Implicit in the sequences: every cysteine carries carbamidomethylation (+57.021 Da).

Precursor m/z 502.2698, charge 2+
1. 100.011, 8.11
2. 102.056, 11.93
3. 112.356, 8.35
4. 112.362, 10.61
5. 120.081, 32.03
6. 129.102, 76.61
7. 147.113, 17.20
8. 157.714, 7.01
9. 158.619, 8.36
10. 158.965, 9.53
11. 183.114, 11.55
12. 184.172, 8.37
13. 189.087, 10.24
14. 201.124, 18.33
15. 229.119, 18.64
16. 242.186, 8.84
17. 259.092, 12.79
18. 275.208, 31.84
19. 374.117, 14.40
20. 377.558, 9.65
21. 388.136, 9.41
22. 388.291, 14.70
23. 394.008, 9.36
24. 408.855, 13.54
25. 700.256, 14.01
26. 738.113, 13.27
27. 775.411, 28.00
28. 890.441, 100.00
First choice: IDEEELKK
Probability correct: 0.99
Not ruled out: none found
Calculated monoisotopic mass: 1002.5233 Da
Explained intensity: 68%
Bond coverage: 5 of 7
Residues whose order the peaks leave open: none
Labelled peaks:
147.11 → y1 +K
275.21 → y2 +K
388.29 → y3 +L
775.41 → y6 +EEE
890.44 → y7 +D
229.12 → b2 +ID
129.10 → y1-H2O
201.12 → a2
242.19 → int(LK)
259.09 → int(EE)
374.12 → int(DEE)
388.14 → int(EEE)
102.06 → imm E

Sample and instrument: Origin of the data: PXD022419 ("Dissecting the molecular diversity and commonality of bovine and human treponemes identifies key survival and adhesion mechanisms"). Sample conditions: organism: Treponema pedis; material: cell pellet. Proteolytic enzyme: trypsin. These spectra were measured on Q Exactive.